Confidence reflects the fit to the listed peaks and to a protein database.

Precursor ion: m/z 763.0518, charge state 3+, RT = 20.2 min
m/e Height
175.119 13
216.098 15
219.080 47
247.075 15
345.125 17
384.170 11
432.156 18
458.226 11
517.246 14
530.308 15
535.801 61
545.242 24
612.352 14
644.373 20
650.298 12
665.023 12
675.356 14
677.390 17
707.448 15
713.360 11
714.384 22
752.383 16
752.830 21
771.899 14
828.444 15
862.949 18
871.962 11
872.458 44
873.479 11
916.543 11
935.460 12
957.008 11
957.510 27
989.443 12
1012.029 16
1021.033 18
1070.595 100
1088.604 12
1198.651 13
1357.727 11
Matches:
#1 DMQGLSLDAASQPSK[+114.0429]GGLLER (confidence 99%)
Mods: a diglycine remnant of ubiquitin on K15 | Molecular formula: C94H159N29O35S | Calculated mass: 2286.1274 Da | Mass error: +2.7 ppm | Share of listed intensity explained: 59% | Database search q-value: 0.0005 | Precursor neutral mass: 2286.134 Da
Identified fragments:
175.119 y1
216.098 internal SQ
219.080 a2
247.075 b2
432.156 b4
517.246 a5
535.801 y9++
545.242 b5
644.373 y6
714.384 y13++
771.899 y14++
828.444 y15++
862.949 y16-H2O++
871.962 y16++
957.008 y18++
1012.029 y19-H2O++
1021.033 y19++
1070.595 y9
1198.651 y10

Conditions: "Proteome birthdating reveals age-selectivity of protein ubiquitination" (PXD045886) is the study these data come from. This sample is of Homo sapiens origin. Sample details: treatment: vehicle (DMSO). Protein digestion was performed with trypsin. Instrument = Orbitrap Fusion Lumos; fragmentation = HCD.